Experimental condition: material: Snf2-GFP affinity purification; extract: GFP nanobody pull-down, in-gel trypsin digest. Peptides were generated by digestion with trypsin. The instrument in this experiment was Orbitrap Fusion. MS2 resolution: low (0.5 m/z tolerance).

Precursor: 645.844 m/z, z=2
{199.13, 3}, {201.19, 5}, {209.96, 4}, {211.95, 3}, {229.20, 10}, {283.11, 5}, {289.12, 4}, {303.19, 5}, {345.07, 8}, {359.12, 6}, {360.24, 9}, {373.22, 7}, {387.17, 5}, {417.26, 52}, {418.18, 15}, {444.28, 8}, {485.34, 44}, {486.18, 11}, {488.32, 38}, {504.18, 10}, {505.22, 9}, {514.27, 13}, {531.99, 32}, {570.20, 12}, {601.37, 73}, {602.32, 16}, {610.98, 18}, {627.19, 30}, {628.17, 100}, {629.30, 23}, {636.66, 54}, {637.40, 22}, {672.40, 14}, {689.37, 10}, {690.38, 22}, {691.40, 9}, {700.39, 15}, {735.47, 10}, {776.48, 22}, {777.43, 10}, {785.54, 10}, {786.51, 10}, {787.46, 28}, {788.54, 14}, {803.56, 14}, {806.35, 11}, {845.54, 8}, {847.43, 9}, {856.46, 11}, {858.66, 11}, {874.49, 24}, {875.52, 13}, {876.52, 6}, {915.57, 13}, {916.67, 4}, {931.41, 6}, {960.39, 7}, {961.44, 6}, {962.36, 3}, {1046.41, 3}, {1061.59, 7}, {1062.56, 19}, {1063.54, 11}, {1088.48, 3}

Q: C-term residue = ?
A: Arginine, written R.

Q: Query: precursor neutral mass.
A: Taking the proton mass 1.00728 off the m/z and then multiplying by 2 gives 1289.673 Da.

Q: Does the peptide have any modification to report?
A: No modifications to list.

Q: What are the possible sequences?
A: VEFGASVIAGGQR - 99%

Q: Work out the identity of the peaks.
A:
  303.19 y2
  360.24 y3
  417.26 y4
  488.32 y5
  601.37 y6
  700.39 y7
  787.46 y8
  858.66 y9
  915.57 y10
  1062.56 y11
  531.99 y11^2+
  229.20 b2
  504.18 b5
  690.38 b7
  803.56 b8
  874.49 b9
  931.41 b10
  672.40 b7-18
  785.54 b8-18
  856.46 b9-18
  201.19 a2
  636.66 parent-18^2+
  418.18 y4 iso1
  602.32 y6 iso1
  691.40 b7 iso1
  788.54 y8 iso1
  875.52 b9 iso1
  916.67 y10 iso1
  1063.54 y11 iso1

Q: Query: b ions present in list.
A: b2, b5, b7, b8, b9 and b10.